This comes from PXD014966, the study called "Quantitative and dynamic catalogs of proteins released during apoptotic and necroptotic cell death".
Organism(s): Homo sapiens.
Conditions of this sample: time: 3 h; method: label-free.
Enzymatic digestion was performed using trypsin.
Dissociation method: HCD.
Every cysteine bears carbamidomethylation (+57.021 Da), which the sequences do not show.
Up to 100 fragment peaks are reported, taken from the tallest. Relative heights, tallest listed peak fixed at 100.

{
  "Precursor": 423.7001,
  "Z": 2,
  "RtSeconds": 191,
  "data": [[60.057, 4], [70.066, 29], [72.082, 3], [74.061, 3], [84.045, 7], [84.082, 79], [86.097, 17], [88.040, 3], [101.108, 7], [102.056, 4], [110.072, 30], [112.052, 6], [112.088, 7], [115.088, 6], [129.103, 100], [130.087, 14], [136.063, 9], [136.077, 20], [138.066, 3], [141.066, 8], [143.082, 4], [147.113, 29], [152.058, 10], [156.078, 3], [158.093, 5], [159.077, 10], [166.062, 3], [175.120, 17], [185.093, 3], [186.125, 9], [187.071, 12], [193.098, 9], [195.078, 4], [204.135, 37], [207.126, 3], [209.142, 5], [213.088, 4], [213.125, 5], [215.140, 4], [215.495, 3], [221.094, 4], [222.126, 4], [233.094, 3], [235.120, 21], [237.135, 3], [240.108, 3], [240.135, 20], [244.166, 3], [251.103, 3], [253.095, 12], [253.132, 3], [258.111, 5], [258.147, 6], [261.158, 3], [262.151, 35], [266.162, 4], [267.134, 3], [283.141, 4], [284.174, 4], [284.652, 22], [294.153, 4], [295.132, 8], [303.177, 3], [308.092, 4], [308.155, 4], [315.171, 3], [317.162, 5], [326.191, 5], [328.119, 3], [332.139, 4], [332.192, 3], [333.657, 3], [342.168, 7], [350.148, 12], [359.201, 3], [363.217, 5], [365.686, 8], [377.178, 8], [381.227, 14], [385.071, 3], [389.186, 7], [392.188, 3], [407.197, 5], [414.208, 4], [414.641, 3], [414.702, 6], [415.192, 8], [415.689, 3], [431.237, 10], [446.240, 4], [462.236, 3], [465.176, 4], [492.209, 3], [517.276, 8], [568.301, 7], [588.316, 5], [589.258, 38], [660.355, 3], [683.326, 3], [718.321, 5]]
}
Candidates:
1) KEPDDSR - 0.98
Modifications: none
Theoretical neutral mass: 845.3879 Da
Precursor mass error: -2.7 ppm
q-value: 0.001
Taxon: Homo sapiens
Observed mass: 845.386 Da
Residues the ladder does not order: K1-E2
Ions assigned: y_1 (175.120); y_2 (262.151); y_3 (377.178); y_4 (492.209); y_5 (589.258); y_5++ (295.132); b_2 (258.147); y_1-NH3 (158.093); b_2-H2O (240.135); a_1 (101.108); precursor-H2O++ (414.702); precursor-NH3++ (415.192); imm. P (70.066); imm. E-H2O (84.045); imm. K-NH3 (84.082); imm. D (88.040); imm. E (102.056); imm. R-NH3 (112.088)